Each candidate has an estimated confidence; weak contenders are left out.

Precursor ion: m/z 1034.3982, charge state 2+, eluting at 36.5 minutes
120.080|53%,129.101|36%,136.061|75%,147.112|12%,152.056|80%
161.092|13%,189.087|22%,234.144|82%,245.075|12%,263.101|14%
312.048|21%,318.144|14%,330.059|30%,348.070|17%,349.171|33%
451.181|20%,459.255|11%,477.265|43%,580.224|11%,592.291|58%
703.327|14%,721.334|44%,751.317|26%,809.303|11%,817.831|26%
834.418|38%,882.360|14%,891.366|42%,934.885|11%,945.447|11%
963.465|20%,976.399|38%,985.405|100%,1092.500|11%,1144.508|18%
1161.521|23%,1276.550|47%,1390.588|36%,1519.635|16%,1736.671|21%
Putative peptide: TSFDENDS[+79.9663]EELEDKDSK, probability 99%
Molecular formula: C80H123N20O42P | Calculated mass: 2066.7841 Da | Mass error: -1.1 ppm | Explained intensity: 73% | Bond coverage: 12 of 16 | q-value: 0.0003 | Protein: Eukaryotic translation initiation factor 5B (Eif5b, Q05D44) | Position in protein: 107-123 | Measured neutral mass: 2066.782 Da
Marked peaks:
120.080|53% <imm. F>,129.101|36% <y1-H2O>,136.061|75% <?>,147.112|12% <y1>,152.056|80% <?>
161.092|13% <a2>,189.087|22% <b2>,234.144|82% <y2>,245.075|12% <internal DE>,263.101|14% <internal FD>
312.048|21% <?>,318.144|14% <b3-H2O>,330.059|30% <?>,348.070|17% <?>,349.171|33% <y3>
451.181|20% <b4>,459.255|11% <y4-H2O>,477.265|43% <y4>,580.224|11% <b5>,592.291|58% <y5>
703.327|14% <y6-H2O>,721.334|44% <y6>,751.317|26% <?>,809.303|11% <?>,817.831|26% <y14-H3PO4++>
834.418|38% <y7>,882.360|14% <?>,891.366|42% <y15-H3PO4++>,934.885|11% <y16-H3PO4++>,945.447|11% <y8-H2O>
963.465|20% <y8>,976.399|38% <?>,985.405|100% <precursor-H3PO4++>,1092.500|11% <y9>,1144.508|18% <?>
1161.521|23% <y10-H3PO4>,1276.550|47% <y11-H3PO4>,1390.588|36% <y12-H3PO4>,1519.635|16% <y13-H3PO4>,1736.671|21% <b15-H3PO4>

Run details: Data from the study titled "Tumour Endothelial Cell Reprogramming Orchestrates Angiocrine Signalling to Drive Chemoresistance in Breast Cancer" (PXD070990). Taxon: Mus musculus. Recorded for this sample: strain: MMTV-PyMT tumour-derived cancer cells; material: cultured tumour epithelial cells; time: 2 days; extract: phosphopeptides (TiO2 enrichment). The protease used was trypsin. Note that the instrument was Q Exactive.